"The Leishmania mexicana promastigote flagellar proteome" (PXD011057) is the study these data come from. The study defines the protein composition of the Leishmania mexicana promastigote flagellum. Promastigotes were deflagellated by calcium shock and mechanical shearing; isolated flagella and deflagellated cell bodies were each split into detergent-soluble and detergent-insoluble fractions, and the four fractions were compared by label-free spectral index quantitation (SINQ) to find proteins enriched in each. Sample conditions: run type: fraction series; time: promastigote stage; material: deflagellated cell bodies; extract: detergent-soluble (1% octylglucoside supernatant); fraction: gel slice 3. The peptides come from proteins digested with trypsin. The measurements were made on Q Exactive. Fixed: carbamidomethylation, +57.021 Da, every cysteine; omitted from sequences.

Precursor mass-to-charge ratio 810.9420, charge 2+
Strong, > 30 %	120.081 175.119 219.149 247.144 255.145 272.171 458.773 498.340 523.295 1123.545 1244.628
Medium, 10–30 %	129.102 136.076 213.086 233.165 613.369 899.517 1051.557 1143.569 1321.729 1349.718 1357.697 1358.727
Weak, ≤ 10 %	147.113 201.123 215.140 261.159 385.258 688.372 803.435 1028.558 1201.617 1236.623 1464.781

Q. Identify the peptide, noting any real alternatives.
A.
* VFITDEFRDLLPR | 99%

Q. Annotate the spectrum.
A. 120.081 (F immonium), 175.119 (y1), 215.140 (internal-IT), 219.149 (a2), 233.165 (internal-FI-CO), 247.144 (b2), 255.145 (y2-NH3), 261.159 (internal-FI), 272.171 (y2), 385.258 (y3), 458.773 (y7^2), 498.340 (y4), 523.295 (y8^2), 613.369 (y5), 899.517 (y7-NH3), 1028.558 (y8-NH3), 1123.545 (b9), 1143.569 (y9-NH3), 1236.623 (b10), 1244.628 (y10-NH3), 1349.718 (b11), 1357.697 (y11-NH3)

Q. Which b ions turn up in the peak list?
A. b2, b9, b10 and b11.

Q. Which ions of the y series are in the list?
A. y1, y2, y3, y4, y5, y7 and y8.

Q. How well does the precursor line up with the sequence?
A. The calculated value is m/z 810.9408, and the resulting error is +1.4 ppm.

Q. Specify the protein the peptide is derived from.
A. Endoplasmin homolog (LMXM_08_29_0760, E9AM02), residues 373 to 385.